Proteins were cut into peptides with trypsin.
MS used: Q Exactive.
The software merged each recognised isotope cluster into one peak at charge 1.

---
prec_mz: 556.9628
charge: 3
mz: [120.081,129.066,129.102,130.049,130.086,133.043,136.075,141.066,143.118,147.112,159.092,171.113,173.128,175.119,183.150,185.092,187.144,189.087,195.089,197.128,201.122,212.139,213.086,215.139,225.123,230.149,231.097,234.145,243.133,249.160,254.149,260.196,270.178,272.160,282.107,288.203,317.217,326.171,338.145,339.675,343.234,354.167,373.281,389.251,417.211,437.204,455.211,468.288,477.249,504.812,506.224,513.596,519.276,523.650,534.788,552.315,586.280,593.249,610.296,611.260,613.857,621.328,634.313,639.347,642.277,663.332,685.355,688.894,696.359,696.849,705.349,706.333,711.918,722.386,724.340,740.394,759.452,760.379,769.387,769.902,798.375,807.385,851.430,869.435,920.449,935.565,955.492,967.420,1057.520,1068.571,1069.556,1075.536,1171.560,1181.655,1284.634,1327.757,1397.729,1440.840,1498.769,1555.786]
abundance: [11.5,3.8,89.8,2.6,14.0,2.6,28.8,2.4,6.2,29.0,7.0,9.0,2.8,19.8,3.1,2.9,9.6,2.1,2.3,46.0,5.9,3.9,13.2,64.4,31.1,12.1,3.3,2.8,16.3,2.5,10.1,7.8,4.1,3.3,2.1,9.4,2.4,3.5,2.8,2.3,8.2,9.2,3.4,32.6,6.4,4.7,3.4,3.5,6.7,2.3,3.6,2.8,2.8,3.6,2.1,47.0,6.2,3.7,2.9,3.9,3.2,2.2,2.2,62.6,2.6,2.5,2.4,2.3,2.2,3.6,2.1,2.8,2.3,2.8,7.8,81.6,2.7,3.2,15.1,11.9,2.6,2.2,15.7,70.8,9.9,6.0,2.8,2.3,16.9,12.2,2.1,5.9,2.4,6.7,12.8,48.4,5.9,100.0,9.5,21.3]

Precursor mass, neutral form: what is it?
Computed: 1667.867 Da. Method: (m/z − 1.00728) × 3.

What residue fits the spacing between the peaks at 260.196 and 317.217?
That is a gap of 57.021, so it matches glycine (G) (residue mass 57.021).

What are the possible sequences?
IGTLLNHSQEVC(cam)GLK - 99%

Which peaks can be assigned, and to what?
129.102 -> y1-H2O+; 130.086 -> y1-NH3+; 133.043 -> Imm-C(cam); 143.118 -> a2+; 147.112 -> y1+; 171.113 -> b2+; 254.149 -> b3-H2O+; 260.196 -> y2+; 272.160 -> b3+; 317.217 -> y3+; 417.211 -> y7++; 477.249 -> y4+; 586.280 -> y10++; 634.313 -> y11-NH3++; 769.387 -> y14-H2O++; 920.449 -> y8+; 1057.520 -> y9+; 1171.560 -> y10+; 1284.634 -> y11+; 1397.729 -> y12+; 1498.769 -> y13+; 1555.786 -> y14+

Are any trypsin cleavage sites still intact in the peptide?
There are none.

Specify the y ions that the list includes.
y1, y2, y3, y4, y7, y8, y9, y10, y11, y12, y13 and y14.